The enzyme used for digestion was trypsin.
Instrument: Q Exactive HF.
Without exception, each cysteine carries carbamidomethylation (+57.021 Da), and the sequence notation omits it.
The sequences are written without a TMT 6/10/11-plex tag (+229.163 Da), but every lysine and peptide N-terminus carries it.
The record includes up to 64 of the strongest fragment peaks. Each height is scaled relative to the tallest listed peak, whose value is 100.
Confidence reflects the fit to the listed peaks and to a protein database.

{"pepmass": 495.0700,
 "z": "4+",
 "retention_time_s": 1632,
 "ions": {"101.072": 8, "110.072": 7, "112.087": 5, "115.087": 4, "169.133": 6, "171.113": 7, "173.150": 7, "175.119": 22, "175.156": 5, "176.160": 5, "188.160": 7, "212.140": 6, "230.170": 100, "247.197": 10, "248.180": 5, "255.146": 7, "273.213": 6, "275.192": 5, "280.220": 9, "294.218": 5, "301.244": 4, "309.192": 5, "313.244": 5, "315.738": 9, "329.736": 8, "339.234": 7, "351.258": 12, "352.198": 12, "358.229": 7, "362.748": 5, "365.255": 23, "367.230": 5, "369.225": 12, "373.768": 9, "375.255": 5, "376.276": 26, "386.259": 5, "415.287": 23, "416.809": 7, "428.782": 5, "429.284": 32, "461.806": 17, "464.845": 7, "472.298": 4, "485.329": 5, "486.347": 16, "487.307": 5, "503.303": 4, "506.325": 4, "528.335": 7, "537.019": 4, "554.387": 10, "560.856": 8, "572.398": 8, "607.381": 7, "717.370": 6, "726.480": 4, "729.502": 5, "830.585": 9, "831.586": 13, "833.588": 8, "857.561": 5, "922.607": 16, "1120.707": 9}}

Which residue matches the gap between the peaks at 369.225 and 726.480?
The peaks are 357.255 apart, matching lysine (K) with a TMT 6/10/11-plex tag with residue mass 357.258.

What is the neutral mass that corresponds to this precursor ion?
1976.251 Da, obtained as 4 × (m/z − 1.00728).

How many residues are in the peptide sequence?
Residues: 12.

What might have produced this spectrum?
KAAQPTPVKPPR
Match confidence: almost certain

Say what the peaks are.
* 175.119 = y1+
* 369.225 = y3+
* 726.480 = y4+
* 922.607 = y6+
* 461.806 = y6++
* 1120.707 = y8+
* 560.856 = y8++
* 294.218 = b1++
* 329.736 = b2++
* 729.502 = b3+
* 365.255 = b3++
* 857.561 = b4+
* 429.284 = b4++
* 528.335 = b6++
* 537.019 = b9+++
* 255.146 = y2-NH3+
* 352.198 = y3-NH3+
* 554.387 = internal-PVK
* 101.072 = imm. Q
* 112.087 = imm. R-NH3
* 230.170 = whole tag

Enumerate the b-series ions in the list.
b1, b2, b3, b4, b6 and b9.

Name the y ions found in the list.
y1, y3, y4, y6 and y8.

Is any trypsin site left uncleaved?
1, located after K1.